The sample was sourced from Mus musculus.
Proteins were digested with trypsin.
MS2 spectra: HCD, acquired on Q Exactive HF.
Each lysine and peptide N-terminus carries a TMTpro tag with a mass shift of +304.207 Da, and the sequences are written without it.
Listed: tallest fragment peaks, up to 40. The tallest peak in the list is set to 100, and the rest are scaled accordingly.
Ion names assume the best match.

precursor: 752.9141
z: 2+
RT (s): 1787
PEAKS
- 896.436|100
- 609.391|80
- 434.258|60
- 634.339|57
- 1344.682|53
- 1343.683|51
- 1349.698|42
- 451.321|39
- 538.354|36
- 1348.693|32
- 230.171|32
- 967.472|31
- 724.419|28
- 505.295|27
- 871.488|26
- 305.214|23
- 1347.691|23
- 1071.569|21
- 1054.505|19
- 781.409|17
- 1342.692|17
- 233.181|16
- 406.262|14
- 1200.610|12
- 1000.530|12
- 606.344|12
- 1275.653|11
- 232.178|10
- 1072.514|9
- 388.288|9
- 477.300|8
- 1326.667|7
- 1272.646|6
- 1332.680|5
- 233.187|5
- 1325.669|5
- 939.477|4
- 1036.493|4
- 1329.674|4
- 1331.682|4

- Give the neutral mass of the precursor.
  By the relation M = (m/z − 1.00728) × 2, M is 1503.814 Da.

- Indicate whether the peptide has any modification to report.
  The answer is no.

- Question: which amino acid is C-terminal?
  K (lysine).

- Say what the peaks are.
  {"451.321": "y_1", "538.354": "y_2", "609.391": "y_3", "724.419": "y_4", "871.488": "y_5", "1000.530": "y_6", "1071.569": "y_7", "434.258": "b_1", "505.295": "b_2", "634.339": "b_3", "781.409": "b_4", "896.436": "b_5", "967.472": "b_6", "1054.505": "b_7", "1036.493": "b_7-H2O", "406.262": "a_1", "477.300": "a_2", "606.344": "a_3", "939.477": "a_6", "305.214": "whole tag"}

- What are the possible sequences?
  EAEFDASK - 99%

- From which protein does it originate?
  Myosin light chain 3 (Myl3, P09542), residues 43 to 50.

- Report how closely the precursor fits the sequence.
  Against the calculated m/z of 752.9106, the error is +4.7 ppm.

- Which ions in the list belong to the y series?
  y1, y2, y3, y4, y5, y6 and y7.

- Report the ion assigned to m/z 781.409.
  m/z 781.409, ion b_4, the first 4 residues (EAEF), charge 1+.